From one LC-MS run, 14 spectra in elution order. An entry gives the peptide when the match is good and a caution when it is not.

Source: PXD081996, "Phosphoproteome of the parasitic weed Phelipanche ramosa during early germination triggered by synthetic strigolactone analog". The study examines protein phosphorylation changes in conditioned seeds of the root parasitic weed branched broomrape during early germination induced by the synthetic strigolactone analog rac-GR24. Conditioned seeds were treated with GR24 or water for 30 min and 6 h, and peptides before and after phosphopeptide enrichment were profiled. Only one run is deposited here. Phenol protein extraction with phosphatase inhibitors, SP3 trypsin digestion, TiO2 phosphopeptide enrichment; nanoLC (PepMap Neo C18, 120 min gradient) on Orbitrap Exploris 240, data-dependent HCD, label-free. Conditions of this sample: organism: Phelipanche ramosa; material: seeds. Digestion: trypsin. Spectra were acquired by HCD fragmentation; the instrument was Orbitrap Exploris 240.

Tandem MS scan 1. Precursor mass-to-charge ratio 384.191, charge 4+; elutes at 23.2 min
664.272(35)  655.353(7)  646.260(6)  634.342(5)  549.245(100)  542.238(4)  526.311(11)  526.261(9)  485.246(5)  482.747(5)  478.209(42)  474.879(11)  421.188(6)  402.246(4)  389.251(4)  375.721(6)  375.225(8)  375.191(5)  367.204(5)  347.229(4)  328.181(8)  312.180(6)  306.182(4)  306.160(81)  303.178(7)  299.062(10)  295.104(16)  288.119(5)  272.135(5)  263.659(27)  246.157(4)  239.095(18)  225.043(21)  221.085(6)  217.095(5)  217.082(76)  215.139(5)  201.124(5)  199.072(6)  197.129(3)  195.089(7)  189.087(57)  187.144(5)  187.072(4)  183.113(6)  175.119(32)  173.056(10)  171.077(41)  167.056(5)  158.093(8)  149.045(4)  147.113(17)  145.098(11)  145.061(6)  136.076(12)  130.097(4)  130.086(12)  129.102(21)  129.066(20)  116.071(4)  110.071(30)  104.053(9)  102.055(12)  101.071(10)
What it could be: none found
Precursor neutral mass: 1532.735 Da

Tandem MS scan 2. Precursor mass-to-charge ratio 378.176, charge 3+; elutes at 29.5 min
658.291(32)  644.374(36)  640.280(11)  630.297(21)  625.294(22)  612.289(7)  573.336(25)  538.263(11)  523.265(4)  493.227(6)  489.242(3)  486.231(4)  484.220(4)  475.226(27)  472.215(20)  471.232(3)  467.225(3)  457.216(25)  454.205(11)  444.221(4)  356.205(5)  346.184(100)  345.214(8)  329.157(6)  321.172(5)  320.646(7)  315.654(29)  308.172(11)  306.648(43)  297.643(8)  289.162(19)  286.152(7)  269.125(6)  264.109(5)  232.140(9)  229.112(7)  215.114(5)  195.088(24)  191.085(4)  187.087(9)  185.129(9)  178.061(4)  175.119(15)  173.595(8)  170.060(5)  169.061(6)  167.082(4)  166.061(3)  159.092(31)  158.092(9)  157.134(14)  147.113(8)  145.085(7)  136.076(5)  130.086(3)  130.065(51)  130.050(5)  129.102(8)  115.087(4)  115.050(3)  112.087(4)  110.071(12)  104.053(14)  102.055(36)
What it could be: unassigned
Precursor neutral mass: 1131.506 Da

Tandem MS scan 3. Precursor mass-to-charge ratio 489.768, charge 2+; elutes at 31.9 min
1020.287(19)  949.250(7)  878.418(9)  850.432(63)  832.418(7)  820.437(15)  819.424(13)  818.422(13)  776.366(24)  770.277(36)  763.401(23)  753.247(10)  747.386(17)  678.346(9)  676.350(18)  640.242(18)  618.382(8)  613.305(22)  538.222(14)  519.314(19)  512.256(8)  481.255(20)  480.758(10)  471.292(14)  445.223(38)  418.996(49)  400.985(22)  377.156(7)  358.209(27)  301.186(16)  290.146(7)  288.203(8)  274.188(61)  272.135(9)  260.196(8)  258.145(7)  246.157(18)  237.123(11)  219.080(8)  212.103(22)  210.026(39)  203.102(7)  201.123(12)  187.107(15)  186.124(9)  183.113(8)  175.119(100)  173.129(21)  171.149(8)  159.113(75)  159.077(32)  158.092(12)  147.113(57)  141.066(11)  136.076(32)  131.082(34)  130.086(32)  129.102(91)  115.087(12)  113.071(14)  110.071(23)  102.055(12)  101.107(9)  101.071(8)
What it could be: {"KSYELGPGK": "strong"}
Precursor neutral mass: 977.521 Da
Assigned peaks:
101.107: a1
102.055: imm E
129.102: y1-H2O
130.086: y1-NH3
136.076: imm Y
147.113: y1
186.124: y2-H2O
187.107: y2-NH3
212.103: int GPG
301.186: y3
358.209: y4
471.292: y5
480.758: precursor-H2O^2
481.255: precursor-NH3^2
678.346: b6
763.401: y7
832.418: b8
850.432: y8

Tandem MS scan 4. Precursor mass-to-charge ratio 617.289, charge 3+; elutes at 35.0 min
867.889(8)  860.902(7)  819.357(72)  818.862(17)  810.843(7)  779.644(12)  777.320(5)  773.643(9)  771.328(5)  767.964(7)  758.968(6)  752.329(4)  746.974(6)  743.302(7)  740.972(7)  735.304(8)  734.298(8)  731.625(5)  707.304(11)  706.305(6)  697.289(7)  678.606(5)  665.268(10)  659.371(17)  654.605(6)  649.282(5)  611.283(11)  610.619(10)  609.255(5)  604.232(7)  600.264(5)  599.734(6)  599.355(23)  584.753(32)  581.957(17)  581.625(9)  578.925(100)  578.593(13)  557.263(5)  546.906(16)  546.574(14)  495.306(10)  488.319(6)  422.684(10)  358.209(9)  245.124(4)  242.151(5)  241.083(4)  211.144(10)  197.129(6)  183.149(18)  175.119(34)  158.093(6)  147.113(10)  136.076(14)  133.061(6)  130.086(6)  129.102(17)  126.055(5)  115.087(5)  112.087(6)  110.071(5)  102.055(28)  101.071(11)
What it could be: no reliable match
Precursor neutral mass: 1848.845 Da

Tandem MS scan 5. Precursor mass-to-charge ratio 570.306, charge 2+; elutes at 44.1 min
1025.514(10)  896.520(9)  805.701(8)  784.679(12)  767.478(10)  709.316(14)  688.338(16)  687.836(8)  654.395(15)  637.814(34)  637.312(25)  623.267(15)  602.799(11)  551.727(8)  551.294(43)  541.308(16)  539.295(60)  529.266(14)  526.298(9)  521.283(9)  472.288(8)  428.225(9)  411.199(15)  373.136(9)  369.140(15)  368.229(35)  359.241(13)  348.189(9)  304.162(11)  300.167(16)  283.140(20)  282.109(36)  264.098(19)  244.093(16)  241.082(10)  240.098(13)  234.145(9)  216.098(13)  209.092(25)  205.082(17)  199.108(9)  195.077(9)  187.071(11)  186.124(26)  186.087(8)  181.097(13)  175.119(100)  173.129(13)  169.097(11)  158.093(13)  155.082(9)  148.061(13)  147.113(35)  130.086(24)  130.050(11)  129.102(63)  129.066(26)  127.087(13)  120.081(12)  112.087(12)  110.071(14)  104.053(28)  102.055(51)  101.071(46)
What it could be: {"NEELLVASHK": "moderate"}
Precursor neutral mass: 1138.597 Da
Assigned peaks:
102.055: imm E
110.071: imm H
129.102: y1-H2O
130.086: y1-NH3
147.113: y1
216.098: a2
244.093: b2
373.136: b3
541.308: y5
654.395: y6
767.478: y7
896.520: y8

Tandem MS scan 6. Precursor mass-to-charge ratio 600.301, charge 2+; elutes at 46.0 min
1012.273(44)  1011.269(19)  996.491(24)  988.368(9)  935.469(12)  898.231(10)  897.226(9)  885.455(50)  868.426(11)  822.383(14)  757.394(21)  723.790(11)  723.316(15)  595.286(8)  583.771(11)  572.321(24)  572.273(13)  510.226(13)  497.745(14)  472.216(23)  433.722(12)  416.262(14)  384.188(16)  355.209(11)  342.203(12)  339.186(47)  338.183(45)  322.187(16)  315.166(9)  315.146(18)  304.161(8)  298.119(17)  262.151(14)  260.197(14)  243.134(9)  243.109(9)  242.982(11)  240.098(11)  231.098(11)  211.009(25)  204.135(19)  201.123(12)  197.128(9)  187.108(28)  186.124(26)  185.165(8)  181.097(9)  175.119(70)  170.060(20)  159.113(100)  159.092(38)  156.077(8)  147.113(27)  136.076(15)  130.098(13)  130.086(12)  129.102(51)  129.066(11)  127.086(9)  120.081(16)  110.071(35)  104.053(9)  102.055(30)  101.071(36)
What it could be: not identified
Precursor neutral mass: 1198.587 Da

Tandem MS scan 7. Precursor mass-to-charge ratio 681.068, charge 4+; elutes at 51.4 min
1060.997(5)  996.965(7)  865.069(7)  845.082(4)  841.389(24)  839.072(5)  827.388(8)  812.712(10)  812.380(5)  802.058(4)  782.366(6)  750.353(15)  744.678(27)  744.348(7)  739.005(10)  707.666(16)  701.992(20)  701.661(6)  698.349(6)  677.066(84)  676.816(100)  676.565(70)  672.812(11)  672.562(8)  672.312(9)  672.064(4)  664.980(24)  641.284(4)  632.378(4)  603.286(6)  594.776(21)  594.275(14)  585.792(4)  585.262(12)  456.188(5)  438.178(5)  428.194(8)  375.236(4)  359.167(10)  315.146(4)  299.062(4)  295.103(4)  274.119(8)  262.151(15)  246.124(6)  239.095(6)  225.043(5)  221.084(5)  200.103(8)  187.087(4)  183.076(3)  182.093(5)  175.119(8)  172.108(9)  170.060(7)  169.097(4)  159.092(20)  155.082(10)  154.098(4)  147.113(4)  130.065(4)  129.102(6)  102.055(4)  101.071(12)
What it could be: no reliable match
Precursor neutral mass: 2720.243 Da

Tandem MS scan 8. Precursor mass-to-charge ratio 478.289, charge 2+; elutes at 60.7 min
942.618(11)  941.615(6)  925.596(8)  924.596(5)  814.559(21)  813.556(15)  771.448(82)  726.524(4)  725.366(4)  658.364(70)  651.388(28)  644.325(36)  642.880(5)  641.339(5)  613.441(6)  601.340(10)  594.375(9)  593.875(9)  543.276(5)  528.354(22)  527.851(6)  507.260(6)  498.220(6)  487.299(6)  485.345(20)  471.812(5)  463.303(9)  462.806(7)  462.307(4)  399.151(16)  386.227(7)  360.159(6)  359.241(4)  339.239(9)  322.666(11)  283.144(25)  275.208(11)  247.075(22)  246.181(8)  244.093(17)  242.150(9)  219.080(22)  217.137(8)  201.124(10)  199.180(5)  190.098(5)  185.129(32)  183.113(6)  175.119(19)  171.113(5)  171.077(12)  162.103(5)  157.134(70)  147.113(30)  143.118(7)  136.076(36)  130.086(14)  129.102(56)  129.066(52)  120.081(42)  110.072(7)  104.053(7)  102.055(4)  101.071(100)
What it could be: {"AILGNQALR": "strong"}
Precursor neutral mass: 954.563 Da
Assigned peaks:
101.071: imm Q
157.134: a2
175.119: y1
185.129: b2
359.241: y3
386.227: y7^2
487.299: y4
601.340: y5
641.339: y6-NH3
658.364: y6
771.448: y7

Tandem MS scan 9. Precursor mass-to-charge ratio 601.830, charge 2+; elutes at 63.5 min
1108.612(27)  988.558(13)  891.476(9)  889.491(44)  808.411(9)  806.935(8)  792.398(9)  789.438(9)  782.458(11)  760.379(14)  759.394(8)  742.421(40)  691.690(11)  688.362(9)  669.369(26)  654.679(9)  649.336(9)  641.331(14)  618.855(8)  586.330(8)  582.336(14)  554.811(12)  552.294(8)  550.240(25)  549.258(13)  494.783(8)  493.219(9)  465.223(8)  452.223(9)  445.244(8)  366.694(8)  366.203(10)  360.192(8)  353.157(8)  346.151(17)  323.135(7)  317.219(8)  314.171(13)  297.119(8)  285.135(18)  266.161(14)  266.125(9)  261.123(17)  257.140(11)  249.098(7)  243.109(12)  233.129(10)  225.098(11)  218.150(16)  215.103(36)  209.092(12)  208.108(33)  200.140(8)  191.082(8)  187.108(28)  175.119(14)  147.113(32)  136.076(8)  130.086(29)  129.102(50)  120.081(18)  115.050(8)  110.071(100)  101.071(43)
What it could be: {"DVVFGVDRPAK": "strong"}
Precursor neutral mass: 1201.645 Da
Assigned peaks:
120.081: imm F
129.102: y1-H2O
130.086: y1-NH3
147.113: y1
187.108: a2
200.140: y2-H2O
215.103: b2
218.150: y2
314.171: b3
445.244: y8^2
494.783: y9^2
586.330: y5
742.421: y7
889.491: y8
988.558: y9

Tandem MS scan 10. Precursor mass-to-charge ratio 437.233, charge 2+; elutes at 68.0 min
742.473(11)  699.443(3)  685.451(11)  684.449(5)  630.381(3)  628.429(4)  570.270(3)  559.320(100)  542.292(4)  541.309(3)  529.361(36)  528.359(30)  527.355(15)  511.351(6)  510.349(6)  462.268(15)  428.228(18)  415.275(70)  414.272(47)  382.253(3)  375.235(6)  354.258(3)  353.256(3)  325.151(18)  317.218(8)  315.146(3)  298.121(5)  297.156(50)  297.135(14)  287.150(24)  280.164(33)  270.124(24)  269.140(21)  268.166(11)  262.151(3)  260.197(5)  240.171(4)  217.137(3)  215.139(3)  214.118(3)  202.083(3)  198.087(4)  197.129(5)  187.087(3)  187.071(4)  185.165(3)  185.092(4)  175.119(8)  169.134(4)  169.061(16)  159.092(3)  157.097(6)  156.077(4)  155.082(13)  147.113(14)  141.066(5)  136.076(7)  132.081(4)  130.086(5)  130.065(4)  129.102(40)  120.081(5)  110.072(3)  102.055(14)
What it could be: {"QWPSISR": "strong"}
Precursor neutral mass: 872.451 Da
Assigned peaks:
159.092: imm W
175.119: y1
262.151: y2
280.164: y5^2
287.150: a2
297.135: b2-H2O
298.121: b2-NH3
315.146: b2
375.235: y3
428.228: precursor-H2O^2
462.268: y4
541.309: y5-H2O
542.292: y5-NH3
559.320: y5

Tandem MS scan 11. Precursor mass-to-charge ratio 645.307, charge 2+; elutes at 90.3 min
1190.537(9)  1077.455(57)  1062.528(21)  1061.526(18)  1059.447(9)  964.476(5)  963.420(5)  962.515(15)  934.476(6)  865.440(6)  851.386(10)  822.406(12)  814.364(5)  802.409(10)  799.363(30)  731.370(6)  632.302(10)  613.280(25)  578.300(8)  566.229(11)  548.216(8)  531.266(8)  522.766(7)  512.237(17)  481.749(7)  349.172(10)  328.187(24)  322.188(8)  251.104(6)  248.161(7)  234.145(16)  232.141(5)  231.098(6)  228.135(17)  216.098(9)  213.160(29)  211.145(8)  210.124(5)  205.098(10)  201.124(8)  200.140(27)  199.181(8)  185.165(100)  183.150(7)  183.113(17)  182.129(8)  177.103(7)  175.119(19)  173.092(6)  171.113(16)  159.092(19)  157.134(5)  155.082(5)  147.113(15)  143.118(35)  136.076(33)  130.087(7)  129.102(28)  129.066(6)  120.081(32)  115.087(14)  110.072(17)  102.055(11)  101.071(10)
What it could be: {"VIDYWTYDSK": "very strong"}
Precursor neutral mass: 1288.599 Da
Assigned peaks:
129.102: y1-H2O
130.087: y1-NH3
136.076: imm Y
147.113: y1
159.092: imm W
185.165: a2
213.160: b2
234.145: y2
328.187: b3
349.172: y3
512.237: y4
566.229: int DYWT
613.280: y5
799.363: y6
1059.447: y8-H2O
1077.455: y8
1190.537: y9

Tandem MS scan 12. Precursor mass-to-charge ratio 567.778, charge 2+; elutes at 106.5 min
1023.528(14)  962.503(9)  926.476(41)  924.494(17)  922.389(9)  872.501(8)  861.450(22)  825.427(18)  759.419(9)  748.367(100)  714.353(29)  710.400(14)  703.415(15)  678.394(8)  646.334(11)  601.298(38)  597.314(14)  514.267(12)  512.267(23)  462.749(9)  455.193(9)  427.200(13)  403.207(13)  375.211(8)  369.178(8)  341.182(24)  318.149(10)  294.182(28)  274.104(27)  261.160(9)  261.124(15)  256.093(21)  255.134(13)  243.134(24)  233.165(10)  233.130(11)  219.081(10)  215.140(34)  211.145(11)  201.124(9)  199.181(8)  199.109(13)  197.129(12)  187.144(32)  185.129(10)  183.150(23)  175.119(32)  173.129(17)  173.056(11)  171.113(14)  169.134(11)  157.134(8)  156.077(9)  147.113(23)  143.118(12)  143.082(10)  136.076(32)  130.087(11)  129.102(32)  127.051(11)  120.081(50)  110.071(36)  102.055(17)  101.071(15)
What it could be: {"GDTLFSGYFK": "very strong"}
Precursor neutral mass: 1133.541 Da
Assigned peaks:
120.081: imm F
129.102: y1-H2O
130.087: y1-NH3
136.076: imm Y
147.113: y1
173.056: b2
256.093: b3-H2O
274.104: b3
294.182: y2
369.178: b4-H2O
455.193: int FSGY
514.267: y4
601.298: y5
748.367: y6
861.450: y7
962.503: y8

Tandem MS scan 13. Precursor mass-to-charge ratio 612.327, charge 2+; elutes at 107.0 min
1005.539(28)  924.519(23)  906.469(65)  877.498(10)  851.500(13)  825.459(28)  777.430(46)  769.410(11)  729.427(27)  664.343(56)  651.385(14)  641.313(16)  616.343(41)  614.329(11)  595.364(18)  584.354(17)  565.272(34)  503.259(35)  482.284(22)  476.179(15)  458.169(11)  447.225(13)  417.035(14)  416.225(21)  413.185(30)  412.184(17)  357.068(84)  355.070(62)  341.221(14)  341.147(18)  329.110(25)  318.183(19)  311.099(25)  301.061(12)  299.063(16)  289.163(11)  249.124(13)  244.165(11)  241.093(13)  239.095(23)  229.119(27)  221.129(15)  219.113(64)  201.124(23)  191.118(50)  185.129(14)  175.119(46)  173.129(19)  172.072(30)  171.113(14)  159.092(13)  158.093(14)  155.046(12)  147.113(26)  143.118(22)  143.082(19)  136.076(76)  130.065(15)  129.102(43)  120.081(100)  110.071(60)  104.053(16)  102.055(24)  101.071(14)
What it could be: {"AFVEIVFENR": "very strong"}
Precursor neutral mass: 1222.639 Da
Assigned peaks:
102.055: imm E
120.081: imm F
158.093: y1-NH3
175.119: y1
191.118: a2
219.113: b2
289.163: y2
318.183: b3
447.225: b4
565.272: y4
664.343: y5
777.430: y6
906.469: y7
1005.539: y8

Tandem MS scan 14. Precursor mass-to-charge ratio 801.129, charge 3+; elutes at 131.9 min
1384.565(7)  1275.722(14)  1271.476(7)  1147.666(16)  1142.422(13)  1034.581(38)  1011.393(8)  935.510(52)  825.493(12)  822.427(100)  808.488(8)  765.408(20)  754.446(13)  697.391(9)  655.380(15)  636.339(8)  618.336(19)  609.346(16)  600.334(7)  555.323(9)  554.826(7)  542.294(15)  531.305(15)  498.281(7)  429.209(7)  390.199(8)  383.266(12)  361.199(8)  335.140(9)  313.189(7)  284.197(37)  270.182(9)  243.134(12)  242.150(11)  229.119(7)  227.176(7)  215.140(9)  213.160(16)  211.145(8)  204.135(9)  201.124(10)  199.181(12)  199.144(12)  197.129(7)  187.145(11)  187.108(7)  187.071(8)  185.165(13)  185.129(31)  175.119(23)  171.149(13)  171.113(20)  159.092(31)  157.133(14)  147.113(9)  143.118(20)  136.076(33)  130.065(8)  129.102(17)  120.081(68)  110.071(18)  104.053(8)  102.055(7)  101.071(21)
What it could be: {"ATQGALIVASTLQIVLGFSGLWR": "weak", "ATQGALIVASTIQIVLGFSGLWR": "weak"}
These differ only by I and L, which have the same mass.
Precursor neutral mass: 2400.365 Da
Assigned peaks under the best match:
101.071: imm Q
120.081: imm F
143.118: int VA-CO
157.133: int AL-CO
159.092: imm W
171.113: int VA
175.119: y1
185.129: int AL
185.165: int IV-CO
187.145: int TL-CO
197.129: int TL-H2O
199.181: int LI-CO
213.160: int IV
215.140: int TL
227.176: int LI
242.150: int LQ
270.182: int VLG
284.197: int IVA
361.199: y2
383.266: int IVLG
429.209: b5
531.305: y4
542.294: b6
618.336: y5
655.380: b7
754.446: b8
765.408: y6
822.427: y7
935.510: y8
1034.581: y9
1147.666: y10
1275.722: y11